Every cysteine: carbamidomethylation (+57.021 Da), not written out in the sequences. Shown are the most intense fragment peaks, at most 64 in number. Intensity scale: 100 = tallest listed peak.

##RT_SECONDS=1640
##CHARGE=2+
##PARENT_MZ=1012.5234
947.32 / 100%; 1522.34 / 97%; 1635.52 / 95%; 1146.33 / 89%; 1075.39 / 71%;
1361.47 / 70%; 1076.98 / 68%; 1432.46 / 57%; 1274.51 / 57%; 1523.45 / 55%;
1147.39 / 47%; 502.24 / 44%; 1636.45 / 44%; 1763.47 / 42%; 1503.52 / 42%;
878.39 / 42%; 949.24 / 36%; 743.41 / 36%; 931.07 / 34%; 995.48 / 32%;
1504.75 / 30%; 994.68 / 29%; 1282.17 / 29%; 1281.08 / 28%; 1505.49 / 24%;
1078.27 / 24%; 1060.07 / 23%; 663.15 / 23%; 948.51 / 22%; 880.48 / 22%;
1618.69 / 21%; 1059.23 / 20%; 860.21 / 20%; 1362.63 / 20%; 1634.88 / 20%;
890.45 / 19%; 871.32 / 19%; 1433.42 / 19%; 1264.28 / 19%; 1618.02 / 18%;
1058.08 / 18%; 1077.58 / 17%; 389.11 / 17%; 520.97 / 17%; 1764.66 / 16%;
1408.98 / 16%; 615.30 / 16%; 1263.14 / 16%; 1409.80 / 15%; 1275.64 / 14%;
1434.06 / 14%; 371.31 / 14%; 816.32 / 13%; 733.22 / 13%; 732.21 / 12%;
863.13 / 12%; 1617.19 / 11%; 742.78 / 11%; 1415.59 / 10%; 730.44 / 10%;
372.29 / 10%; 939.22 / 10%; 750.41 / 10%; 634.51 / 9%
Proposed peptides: {"YTQQAASQAQGFQIIQNK": 0.99}
PTMs: none | Monoisotopic mass: 2023.0123 Da | Precursor mass error: +9.8 ppm | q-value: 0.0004 | Neutral mass: 2023.032 Da | Residues the ladder does not order: N17-K18
Peak assignments: 389.11 = y3, 502.24 = y4, 520.97 = b4, 615.30 = y5, 663.15 = b6, 732.21 = b7-H2O, 733.22 = b7-NH3, 743.41 = y6, 816.32 = y15²⁺, 860.21 = b8-H2O, 878.39 = b8, 880.48 = y16²⁺, 890.45 = y7, 931.07 = y17²⁺, 947.32 = y8, 948.51 = y8+i, 949.24 = b9, 1059.23 = b10-H2O, 1075.39 = y9, 1146.33 = y10, 1147.39 = y10+i, 1264.28 = b12-NH3, 1274.51 = y11, 1275.64 = y11+i, 1361.47 = y12, 1362.63 = y12+i, 1415.59 = y13-NH3, 1432.46 = y13, 1433.42 = y13+i, 1503.52 = y14, 1505.49 = b14-NH3, 1522.34 = b14, 1523.45 = b14+i, 1618.69 = b15-NH3, 1635.52 = b15, 1636.45 = b15+i, 1763.47 = b16, 1764.66 = b16+i

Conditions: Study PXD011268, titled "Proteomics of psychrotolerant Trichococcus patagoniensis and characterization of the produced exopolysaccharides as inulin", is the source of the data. The sample comes from Trichococcus patagoniensis. Sample details: strain: DSM 18806T; material: cells; treatment: growth at 30 °C; extract: French press lysate, in-gel tryptic digest; fraction: gel slice b. Cleaved with trypsin. Spectra were acquired by CID fragmentation; the instrument was LTQ Orbitrap. Fragment tolerance: 0.5 m/z.